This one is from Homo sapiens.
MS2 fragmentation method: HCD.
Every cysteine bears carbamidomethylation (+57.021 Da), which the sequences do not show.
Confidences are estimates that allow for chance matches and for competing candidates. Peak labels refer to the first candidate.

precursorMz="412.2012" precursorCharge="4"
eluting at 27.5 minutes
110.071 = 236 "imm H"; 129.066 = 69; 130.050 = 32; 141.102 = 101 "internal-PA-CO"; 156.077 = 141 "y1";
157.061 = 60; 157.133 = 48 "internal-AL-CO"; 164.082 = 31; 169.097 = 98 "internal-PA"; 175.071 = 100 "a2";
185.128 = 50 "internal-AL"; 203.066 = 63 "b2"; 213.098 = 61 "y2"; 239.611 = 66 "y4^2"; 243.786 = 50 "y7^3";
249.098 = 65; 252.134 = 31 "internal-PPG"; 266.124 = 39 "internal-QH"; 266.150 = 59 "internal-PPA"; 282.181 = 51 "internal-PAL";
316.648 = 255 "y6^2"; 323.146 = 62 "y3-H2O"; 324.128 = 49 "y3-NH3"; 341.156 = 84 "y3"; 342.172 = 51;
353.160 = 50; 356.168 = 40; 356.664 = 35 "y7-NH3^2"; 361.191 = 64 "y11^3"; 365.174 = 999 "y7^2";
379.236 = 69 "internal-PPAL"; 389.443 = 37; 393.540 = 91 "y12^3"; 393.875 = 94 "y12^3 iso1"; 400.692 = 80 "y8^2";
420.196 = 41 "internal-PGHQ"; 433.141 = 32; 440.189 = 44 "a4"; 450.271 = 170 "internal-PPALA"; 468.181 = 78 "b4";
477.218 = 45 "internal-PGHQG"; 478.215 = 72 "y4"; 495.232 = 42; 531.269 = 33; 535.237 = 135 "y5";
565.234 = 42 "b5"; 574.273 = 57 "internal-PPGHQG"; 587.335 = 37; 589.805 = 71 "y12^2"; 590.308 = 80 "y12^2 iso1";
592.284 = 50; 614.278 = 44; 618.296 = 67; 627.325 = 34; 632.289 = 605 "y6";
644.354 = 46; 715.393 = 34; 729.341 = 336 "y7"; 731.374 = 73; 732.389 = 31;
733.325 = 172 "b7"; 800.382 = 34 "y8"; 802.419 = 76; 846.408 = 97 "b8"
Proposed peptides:
  N[+0.9840]SQHPPALAPPGHQGH (prob. 90%)
  NSQ[+0.9840]HPPALAPPGHQGH (prob. 5%)
The peaks do not settle the modification site.
Elemental formula: C71H104N24O22
Monoisotopic mass: 1644.7757 Da
Mass error: -0.0 ppm
Bond coverage: 12 of 15
Protein: Zinc transporter ZIP5 (SLC39A5, Q6ZMH5)
Location: 358-373
Species: Homo sapiens
Residues whose order the peaks leave open: N1-S2, Q3-H4, P6-A7